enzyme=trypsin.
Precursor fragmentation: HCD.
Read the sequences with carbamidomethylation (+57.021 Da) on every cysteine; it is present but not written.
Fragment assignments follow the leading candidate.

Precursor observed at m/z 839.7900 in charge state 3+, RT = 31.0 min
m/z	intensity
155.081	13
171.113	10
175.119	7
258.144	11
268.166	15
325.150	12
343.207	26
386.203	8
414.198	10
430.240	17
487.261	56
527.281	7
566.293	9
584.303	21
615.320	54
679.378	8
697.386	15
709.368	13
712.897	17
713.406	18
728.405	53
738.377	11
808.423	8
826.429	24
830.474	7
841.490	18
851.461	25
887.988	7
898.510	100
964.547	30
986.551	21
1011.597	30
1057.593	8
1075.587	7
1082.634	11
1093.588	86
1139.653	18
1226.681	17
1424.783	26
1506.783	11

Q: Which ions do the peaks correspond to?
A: 175.12: y1+; 343.21: y3+; 430.24: y4+; 487.26: y5+; 615.32: y6+; 728.41: y7+; 841.49: y8+; 898.51: y9+; 1011.60: y10+; 1082.63: y11+; 1139.65: y12+; 1226.68: y13+; 1424.78: y15+; 712.90: y15++; 155.08: b2+; 268.17: b3+; 738.38: b9+; 851.46: b10+; 964.55: b11+; 1093.59: b12+; 1506.78: b17+; 1075.59: b12-H2O+; 171.11: int(GI); 386.20: int(LQGS); 414.20: int(PTSGA); 527.28: int(PTSGAL)

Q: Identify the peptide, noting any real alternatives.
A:
- PGIPGGTASLLEPTSGALGLLQGSPAR, probability 90%

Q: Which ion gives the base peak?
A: The peak at m/z 898.510 comes from y9+, that is, the last 9 residues (GLLQGSPAR), charge 1+.

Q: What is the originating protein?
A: WD repeat-containing protein 62 (WDR62, O43379), residues 1365 to 1391.

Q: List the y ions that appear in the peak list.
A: y1, y3, y4, y5, y6, y7, y8, y9, y10, y11, y12, y13 and y15.